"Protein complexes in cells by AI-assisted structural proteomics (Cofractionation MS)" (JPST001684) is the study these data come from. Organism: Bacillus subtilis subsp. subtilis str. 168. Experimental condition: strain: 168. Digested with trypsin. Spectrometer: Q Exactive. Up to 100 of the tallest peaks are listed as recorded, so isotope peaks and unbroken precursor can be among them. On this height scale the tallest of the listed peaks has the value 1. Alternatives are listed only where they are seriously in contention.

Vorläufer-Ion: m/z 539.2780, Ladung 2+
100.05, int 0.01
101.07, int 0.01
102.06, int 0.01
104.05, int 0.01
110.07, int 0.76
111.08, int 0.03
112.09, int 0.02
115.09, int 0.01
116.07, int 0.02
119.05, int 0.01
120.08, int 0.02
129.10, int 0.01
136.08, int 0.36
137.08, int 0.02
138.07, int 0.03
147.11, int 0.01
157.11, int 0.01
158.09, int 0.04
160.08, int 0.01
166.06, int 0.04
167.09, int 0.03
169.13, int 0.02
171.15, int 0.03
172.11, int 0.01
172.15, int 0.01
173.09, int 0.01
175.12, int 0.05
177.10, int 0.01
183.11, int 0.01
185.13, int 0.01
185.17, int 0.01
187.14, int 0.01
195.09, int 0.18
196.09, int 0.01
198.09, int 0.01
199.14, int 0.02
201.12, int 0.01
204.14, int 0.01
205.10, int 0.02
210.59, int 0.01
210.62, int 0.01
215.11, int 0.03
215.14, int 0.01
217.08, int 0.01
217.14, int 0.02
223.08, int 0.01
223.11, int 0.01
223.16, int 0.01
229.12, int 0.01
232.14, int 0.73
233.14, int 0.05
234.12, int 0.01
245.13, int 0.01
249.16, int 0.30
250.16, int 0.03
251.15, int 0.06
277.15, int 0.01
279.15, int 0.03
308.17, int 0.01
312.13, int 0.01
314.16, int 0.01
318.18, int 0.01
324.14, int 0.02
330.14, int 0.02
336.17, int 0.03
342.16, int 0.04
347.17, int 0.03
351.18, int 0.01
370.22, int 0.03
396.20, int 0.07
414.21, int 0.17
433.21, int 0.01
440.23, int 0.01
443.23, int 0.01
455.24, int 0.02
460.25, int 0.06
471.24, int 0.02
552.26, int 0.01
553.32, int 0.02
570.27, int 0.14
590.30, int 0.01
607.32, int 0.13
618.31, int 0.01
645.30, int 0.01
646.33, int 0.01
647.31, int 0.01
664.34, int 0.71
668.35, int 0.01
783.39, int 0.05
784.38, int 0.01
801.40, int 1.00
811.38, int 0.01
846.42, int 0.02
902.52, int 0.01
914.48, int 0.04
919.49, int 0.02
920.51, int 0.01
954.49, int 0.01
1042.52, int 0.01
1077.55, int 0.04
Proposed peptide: YIHGFLDGR - secure, 99%
Modified residues: none
Theoretical neutral mass: 1076.5403 Da
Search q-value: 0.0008
From protein: 2,3-bisphosphoglycerate-independent phosphoglycerate mutase (gpmI, P39773)
Protein positions: 145-153
Peptide ends: one end was not made by the enzyme
Assignments:
175.12,y1
232.14,y2
347.17,y3
460.25,y4
607.32,y5
664.34,y6
801.40,y7
914.48,y8
277.15,b2
414.21,b3
471.24,b4
618.31,b5
846.42,b7
157.11,y1-H2O
158.09,y1-NH3
215.11,y2-NH3
330.14,y3-NH3
646.33,y6-H2O
647.31,y6-NH3
783.39,y7-H2O
784.38,y7-NH3
396.20,b3-H2O
249.16,a2
1077.55,precursor
167.09,int(HG-CO)
177.10,int(GF-CO)
195.09,int(HG)
201.12,int(LD-CO)
205.10,int(GF)
223.16,int(IH-CO)
229.12,int(LD)
251.15,int(IH)
308.17,int(IHG)
318.18,int(GFL)
342.16,int(HGF)
433.21,int(GFLD)
455.24,int(IHGF)
110.07,H immonium
112.09,R-NH3 immonium
120.08,F immonium
136.08,Y immonium
111.08,H immonium 13C
137.08,Y immonium 13C
196.09,int(HG) 13C
233.14,y2 13C
250.16,a2 13C